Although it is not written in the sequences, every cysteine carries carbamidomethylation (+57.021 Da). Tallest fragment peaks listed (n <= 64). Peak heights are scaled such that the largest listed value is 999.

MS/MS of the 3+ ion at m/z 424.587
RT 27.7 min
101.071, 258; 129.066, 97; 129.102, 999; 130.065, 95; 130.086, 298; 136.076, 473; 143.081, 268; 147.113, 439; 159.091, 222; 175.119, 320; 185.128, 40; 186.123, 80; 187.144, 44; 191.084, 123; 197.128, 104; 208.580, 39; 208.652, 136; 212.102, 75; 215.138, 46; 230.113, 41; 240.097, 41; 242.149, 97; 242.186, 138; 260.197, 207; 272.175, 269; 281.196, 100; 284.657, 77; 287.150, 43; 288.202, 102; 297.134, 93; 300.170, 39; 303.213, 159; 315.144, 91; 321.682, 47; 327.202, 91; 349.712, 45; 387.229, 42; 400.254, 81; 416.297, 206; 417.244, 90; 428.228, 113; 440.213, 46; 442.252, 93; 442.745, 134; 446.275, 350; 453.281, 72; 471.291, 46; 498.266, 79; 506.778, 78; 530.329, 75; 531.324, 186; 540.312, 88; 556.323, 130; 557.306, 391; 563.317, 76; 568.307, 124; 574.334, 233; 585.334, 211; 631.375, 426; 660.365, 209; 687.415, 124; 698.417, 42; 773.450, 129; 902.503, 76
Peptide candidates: {"LKQTNLQWIK": "confident"}
Mods: none
Chemical formula: C59H98N16O15
Matched intensity: 49%
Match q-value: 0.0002
Measured neutral mass: 1270.739 Da
Order not fixed by the main ion series: L1-K2
Peak labels:
101.071, 258 <imm Q>; 129.066, 97 <unknown>; 129.102, 999 <y1-18>; 130.065, 95 <unknown>; 130.086, 298 <y1-17>; 136.076, 473 <unknown>; 143.081, 268 <unknown>; 147.113, 439 <y1>; 159.091, 222 <imm W>; 175.119, 320 <unknown>; 185.128, 40 <unknown>; 186.123, 80 <unknown>; 187.144, 44 <unknown>; 191.084, 123 <unknown>; 197.128, 104 <unknown>; 208.580, 39 <unknown>; 208.652, 136 <unknown>; 212.102, 75 <unknown>; 215.138, 46 <unknown>; 230.113, 41 <unknown>; 240.097, 41 <unknown>; 242.149, 97 <unknown>; 242.186, 138 <b2>; 260.197, 207 <y2>; 272.175, 269 <unknown>; 281.196, 100 <unknown>; 284.657, 77 <b5-17^2>; 287.150, 43 <unknown>; 288.202, 102 <unknown>; 297.134, 93 <unknown>; 300.170, 39 <unknown>; 303.213, 159 <unknown>; 315.144, 91 <unknown>; 321.682, 47 <unknown>; 327.202, 91 <unknown>; 349.712, 45 <b6^2>; 387.229, 42 <unknown>; 400.254, 81 <unknown>; 416.297, 206 <unknown>; 417.244, 90 <unknown>; 428.228, 113 <int(LQW)>; 440.213, 46 <unknown>; 442.252, 93 <unknown>; 442.745, 134 <unknown>; 446.275, 350 <y3>; 453.281, 72 <b4-18>; 471.291, 46 <b4>; 498.266, 79 <b8-17^2>; 506.778, 78 <b8^2>; 530.329, 75 <unknown>; 531.324, 186 <unknown>; 540.312, 88 <unknown>; 556.323, 130 <y4-18>; 557.306, 391 <y4-17>; 563.317, 76 <b9^2>; 568.307, 124 <b5-17>; 574.334, 233 <y4>; 585.334, 211 <b5>; 631.375, 426 <unknown>; 660.365, 209 <unknown>; 687.415, 124 <y5>; 698.417, 42 <b6>; 773.450, 129 <unknown>; 902.503, 76 <y7>
Apparently also in the isolation window: GKLTYTQQLEDLKR [z=4] - y1 at 175.119; b2 at 186.123; y2 at 303.213; b4 at 400.254; y3 at 416.297; y4 at 531.324; y5 at 660.365; y6 at 773.450

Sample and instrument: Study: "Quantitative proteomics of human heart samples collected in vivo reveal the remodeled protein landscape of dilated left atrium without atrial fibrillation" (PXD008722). Biological source: Homo sapiens. Conditions of this sample: material: right atrium biopsy; clinical group: mitral valve regurgitation; fraction: 5. The proteins underwent trypsin digestion. MS/MS on Q Exactive, fragmentation by HCD.